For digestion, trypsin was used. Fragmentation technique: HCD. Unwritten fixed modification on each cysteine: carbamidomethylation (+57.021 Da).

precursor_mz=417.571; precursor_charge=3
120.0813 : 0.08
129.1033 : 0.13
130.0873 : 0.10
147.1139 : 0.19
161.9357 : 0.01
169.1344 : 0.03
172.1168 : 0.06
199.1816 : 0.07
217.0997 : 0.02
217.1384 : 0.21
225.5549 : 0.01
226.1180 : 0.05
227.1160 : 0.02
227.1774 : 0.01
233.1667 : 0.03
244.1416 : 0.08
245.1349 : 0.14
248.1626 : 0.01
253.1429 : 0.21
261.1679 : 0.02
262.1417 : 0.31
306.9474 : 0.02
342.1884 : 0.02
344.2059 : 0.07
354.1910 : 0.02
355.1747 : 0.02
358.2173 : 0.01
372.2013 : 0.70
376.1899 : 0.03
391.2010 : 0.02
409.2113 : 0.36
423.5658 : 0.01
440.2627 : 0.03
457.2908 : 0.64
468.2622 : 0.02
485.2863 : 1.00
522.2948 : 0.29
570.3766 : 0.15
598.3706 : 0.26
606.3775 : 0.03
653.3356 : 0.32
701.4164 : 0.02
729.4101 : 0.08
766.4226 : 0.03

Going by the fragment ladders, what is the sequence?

The neutral mass of the precursor (m/z 417.571, 3+) is 1249.691 Da.

Beginning at water plus a proton (19.018), read the y ions from the C-terminus:
y1 147.1139: +128.0961 = K
y2 262.1417: +115.0278 = D
y3 409.2113: +147.0696 = F
y4 522.2948: +113.0835 = L/I
y5 653.3356: +131.0408 = M
y6 766.4226: +113.0870 = L/I
Subtracting the last y ion from MH+: 484.28 = a gap, left open

Start at 1.007 (a proton) and follow the b series from the N-terminus:
b2 244.1416: +243.1343 = possibly D + K, or R + S
b3 372.2013: +128.0597 = Q
b4 485.2863: +113.0850 = L/I
b5 598.3706: +113.0843 = L/I
b6 729.4101: +131.0395 = M

The steps fix [243.1343]QLLMLFDK, where a mass stands for residues that they leave open. L stands for leucine or isoleucine, which have the same mass.

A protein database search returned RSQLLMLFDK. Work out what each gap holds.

243.1343 Da is RS, whose residues add up to 243.133.
Whole peptide: calculated 1249.685 Da, measured 1249.691.

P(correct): 99%
Matched peaks: Imm-F (120.0813), y1-H2O (129.1033), y1-NH3 (130.0873), y1 (147.1139), LL-CO internal (199.1816), LM-CO internal (217.1384), b2-NH3 (227.1160), LL internal (227.1774), b2 (244.1416), LM internal (245.1349), y2 (262.1417), a3 (344.2059), b3-H2O (354.1910), b3-NH3 (355.1747), LLM internal (358.2173), b3 (372.2013), LFD internal (376.1899), y3-H2O (391.2010), y3 (409.2113), a4 (457.2908), b4-NH3 (468.2622), b4 (485.2863), y4 (522.2948), a5 (570.3766), b5 (598.3706), y5 (653.3356), a6 (701.4164), b6 (729.4101), y6 (766.4226)